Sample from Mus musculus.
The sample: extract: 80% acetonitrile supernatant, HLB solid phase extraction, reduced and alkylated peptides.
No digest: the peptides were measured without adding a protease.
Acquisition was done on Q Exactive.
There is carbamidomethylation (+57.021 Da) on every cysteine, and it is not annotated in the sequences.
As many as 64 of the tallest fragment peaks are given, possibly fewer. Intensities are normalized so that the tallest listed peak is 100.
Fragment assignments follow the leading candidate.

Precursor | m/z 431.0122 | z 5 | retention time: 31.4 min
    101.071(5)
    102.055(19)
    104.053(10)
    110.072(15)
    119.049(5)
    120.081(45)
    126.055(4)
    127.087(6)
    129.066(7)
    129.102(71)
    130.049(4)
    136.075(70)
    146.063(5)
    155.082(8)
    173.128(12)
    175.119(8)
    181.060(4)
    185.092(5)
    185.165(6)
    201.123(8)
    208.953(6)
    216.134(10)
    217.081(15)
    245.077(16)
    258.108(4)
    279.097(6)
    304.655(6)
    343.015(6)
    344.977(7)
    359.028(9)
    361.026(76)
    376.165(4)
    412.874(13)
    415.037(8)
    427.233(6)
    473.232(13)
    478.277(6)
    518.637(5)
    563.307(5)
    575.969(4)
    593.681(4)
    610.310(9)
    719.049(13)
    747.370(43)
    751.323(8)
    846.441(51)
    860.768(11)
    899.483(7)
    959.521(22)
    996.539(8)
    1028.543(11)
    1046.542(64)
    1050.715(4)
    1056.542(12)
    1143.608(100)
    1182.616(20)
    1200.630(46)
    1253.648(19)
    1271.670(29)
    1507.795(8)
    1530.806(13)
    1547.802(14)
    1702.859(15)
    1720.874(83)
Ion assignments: 610.310 y4, 747.370 y5, 846.441 y6, 959.521 y7, 1046.542 y8, 1143.608 y9, 1200.630 y10, 1271.670 y11, 216.134 b2, 473.232 b4, 751.323 b6, 376.165 b6++, 1028.543 y8-H2O, 563.307 y9-H2O++, 1182.616 y10-H2O, 1253.648 y11-H2O, 127.087 int(GP-CO), 129.066 int(AG), 155.082 int(GP), 173.128 int(SI-CO), 185.092 int(PS), 201.123 int(SI), 217.081 int(DE-CO), 245.077 int(DE), 258.108 int(QE), 279.097 int(YD), 101.071 immonium Q, 102.055 immonium E, 110.072 immonium H, 120.081 immonium F, 136.075 immonium Y
Candidates, best first: {"SKQEYDEAGPSIVHRKCF": "98%"}
Molecular formula: C93H143N27O30S
Precursor mass error: +1.5 ppm
Share of listed intensity explained: 60%
Residues whose order the peaks leave open: S1-K2, Q3-E4, Y5-D6, R15-F18